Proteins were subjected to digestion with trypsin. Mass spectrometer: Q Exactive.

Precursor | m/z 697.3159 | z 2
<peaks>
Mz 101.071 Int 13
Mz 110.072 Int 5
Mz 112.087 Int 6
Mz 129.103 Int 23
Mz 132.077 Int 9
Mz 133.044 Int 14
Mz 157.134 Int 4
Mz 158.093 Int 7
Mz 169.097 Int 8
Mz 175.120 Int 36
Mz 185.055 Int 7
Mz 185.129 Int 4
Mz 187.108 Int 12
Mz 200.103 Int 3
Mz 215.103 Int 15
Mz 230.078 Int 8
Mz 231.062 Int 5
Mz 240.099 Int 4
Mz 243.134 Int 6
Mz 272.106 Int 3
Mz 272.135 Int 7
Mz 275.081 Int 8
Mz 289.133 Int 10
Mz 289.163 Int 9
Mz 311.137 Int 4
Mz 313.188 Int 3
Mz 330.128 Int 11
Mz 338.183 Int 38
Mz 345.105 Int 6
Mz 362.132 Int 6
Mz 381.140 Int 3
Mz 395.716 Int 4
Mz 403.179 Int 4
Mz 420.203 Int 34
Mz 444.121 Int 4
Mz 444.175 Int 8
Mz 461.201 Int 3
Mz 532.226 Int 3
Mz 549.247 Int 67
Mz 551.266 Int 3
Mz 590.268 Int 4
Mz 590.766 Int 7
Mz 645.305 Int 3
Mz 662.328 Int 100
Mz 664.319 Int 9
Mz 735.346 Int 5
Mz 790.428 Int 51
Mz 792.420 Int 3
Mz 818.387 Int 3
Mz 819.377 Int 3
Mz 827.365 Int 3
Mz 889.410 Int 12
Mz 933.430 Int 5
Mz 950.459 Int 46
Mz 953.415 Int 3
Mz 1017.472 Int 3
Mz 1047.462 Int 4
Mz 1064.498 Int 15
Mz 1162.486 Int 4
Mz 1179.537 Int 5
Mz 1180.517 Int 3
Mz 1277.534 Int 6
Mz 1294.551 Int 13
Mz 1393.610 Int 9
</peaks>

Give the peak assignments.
{"R-NH3 immonium": 112.087, "C(cam) immonium": 133.044, "y1-NH3": 158.093, "y1": 175.120, "a2": 187.108, "b2": 215.103, "int. DN": 230.078, "int. DD": 231.062, "int. LE": 243.134, "y2-NH3": 272.135, "int. NC[Carbamidomethyl]": 275.081, "int. C[Carbamidomethyl]K": 289.133, "y2": 289.163, "b3": 330.128, "int. DDN": 345.105, "y6²⁺": 395.716, "y3-NH3": 403.179, "y3": 420.203, "b4": 444.175, "y4-NH3": 532.226, "y4": 549.247, "y9²⁺": 590.268, "y5-NH3": 645.305, "y5": 662.328, "y6": 790.428, "y7-NH3": 933.430, "y7": 950.459, "y8": 1064.498, "y9": 1179.537, "y10-NH3": 1277.534, "y10": 1294.551}

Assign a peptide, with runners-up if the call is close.
VDDNC[Carbamidomethyl]KLEMNR (high)